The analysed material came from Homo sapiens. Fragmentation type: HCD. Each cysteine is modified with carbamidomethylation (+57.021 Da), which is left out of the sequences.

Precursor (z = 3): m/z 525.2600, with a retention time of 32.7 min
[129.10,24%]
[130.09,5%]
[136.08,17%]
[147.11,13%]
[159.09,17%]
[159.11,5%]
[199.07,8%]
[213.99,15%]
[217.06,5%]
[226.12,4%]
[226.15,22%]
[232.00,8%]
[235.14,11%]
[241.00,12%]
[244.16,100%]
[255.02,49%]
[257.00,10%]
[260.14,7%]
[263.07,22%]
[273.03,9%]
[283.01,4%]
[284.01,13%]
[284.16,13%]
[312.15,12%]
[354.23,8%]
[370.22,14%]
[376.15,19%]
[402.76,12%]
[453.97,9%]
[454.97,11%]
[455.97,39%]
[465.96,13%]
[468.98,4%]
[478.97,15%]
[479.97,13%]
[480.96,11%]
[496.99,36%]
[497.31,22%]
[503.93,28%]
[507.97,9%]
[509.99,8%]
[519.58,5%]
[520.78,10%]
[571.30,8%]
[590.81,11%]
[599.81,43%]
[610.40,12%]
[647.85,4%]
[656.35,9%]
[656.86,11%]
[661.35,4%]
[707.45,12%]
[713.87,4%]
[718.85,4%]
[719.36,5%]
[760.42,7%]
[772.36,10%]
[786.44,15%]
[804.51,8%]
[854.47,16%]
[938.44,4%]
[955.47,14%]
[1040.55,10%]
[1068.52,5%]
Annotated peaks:
  147.11 y1+ +K
  244.16 y2+ +P
  497.31 y5+ +GPV
  370.22 y7++ +NK
  854.47 y8+ +D
  1040.55 y9+ +W
  520.78 y9++
  571.30 y10++ +T
  599.81 y11++ +G
  656.35 y12++ +I
  713.87 y13++ +D
  263.07 b2+ +M[Oxidation]D
  376.15 b3+ +I
  129.10 y1-H2O+
  130.09 y1-NH3+
  226.15 y2-H2O+
  590.81 y11-H2O++
  199.07 b2-CH4SO+
  312.15 b3-CH4SO+
  503.93 precursor-CH4SO+++
  519.58 precursor-NH3+++
  159.09 immonium W
  656.86 y12++ iso1
Putative peptide: M[Oxidation]DIGTWDNKGPVPK (confidence 99%)
Molecular formula: C69H108N18O22S | Theoretical neutral mass: 1572.7606 Da | Error: -1.6 ppm | Explained intensity: 48% | Bond coverage: 10 of 13 | Protein match: YTH domain-containing family protein 1 (YTHDF1, Q9BYJ9) | Location: 269-282 | Protein's organism: Homo sapiens | Residues the ladder does not order: N8-K9, G10-V12